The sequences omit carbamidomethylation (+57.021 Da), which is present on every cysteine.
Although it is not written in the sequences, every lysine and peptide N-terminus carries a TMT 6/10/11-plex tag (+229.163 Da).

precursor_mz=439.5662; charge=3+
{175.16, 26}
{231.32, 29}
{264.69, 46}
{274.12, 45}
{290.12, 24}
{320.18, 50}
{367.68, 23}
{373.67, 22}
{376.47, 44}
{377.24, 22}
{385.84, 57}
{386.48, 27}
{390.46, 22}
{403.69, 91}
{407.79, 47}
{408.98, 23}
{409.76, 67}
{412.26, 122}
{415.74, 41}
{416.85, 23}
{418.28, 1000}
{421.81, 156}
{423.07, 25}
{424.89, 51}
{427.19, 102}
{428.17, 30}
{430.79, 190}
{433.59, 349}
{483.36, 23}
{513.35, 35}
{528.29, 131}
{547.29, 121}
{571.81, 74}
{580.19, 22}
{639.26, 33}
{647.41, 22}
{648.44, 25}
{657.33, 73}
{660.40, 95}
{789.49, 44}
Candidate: M[Oxidation]LGLETHDR (0.99)
PTMs: oxidation on M1
Theoretical neutral mass: 1315.6757 Da
Error: +0.8 ppm
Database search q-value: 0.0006
Peptide ends: one end was not made by the enzyme
Order taken from the database: M1-G3
Matched peaks:
- y1, 175.16
- y4²⁺, 264.69
- y2, 290.12
- y6²⁺, 385.84
- y3, 427.19
- y3 13C, 428.17
- precursor-H2O³⁺, 433.59
- y4, 528.29
- b3, 547.29
- b8²⁺, 571.81
- y5-H2O, 639.26
- y5, 657.33
- b4, 660.40
- b5, 789.49

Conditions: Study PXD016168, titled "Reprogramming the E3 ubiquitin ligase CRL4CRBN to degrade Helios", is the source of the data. The biological source of the sample is Homo sapiens. Experimental condition: run type: fraction series; strain: Jurkat; material: cells; health: T-cell acute lymphoblastic leukemia cell line; time: 4 hours; tmt channels: vehicle (DMSO) x3, ALV1 1 µM, ALV2 1 µM; fraction: 20. The proteins were cleaved with trypsin. Data were collected with CID fragmentation on Orbitrap Fusion Lumos. MS2 resolution: low (0.5 m/z tolerance).